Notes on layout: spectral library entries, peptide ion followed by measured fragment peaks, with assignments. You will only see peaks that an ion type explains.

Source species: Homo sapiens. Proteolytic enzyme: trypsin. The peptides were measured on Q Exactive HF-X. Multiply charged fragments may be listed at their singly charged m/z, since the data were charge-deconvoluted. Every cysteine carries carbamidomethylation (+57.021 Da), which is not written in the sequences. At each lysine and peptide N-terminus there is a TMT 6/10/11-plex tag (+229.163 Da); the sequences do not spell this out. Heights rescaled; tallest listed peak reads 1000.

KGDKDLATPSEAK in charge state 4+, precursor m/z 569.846
m=230.171 h=1000 = tag ion
m=376.277 h=337 = y1
m=447.314 h=126 = y2
m=576.358 h=91 = y3
m=663.389 h=136 = y4
m=759.479 h=110 = b3
m=760.441 h=159 = y5
m=1231.764 h=609 = b5
m=1344.849 h=109 = b6
m=1387.900 h=113 = a7
m=1415.886 h=250 = b7
m=1498.924 h=143 = b8-H2O
m=2276.363 h=70 = p
How sure: 99%